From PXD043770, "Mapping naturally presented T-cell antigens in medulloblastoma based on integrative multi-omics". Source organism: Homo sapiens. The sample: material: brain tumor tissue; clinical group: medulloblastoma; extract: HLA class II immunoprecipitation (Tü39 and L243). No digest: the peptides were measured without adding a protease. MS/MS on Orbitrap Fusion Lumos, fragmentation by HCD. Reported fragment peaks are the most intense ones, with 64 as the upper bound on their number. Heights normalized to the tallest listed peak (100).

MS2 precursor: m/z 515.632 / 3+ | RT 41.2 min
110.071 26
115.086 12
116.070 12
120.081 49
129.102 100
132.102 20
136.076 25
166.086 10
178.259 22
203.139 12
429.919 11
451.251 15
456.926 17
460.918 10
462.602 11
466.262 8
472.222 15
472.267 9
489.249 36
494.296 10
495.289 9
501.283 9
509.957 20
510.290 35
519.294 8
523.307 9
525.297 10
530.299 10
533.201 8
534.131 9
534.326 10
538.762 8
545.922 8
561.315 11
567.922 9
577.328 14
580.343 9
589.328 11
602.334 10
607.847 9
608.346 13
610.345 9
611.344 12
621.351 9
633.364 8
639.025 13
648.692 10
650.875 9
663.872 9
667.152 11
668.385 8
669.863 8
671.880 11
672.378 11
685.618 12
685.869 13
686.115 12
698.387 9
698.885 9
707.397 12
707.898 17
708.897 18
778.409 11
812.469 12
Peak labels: 489.249 b5, 510.290 precursor-17(3+) M+1, 132.102 y1, 509.957 precursor-17(3+), 708.897 y13(2+), 707.898 b13(2+) M+1, 472.222 b5-17, 608.346 b11(2+) M+1, 707.397 b13(2+), 203.139 y2, 672.378 b12(2+) M+1, 671.880 b12(2+), 494.296 precursor-64(3+), 602.334 b6, 698.885 b13-17(2+), 607.847 b11(2+), 698.387 b13-18(2+)
Interpretation: KAAM(+15.99)ALEKKLNQAL
Match confidence: firm
Monoisotopic mass: 1543.8756 Da
Matched intensity: 29%
Backbone bonds with an ion: 6 of 13
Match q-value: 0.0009
Species: Homo sapiens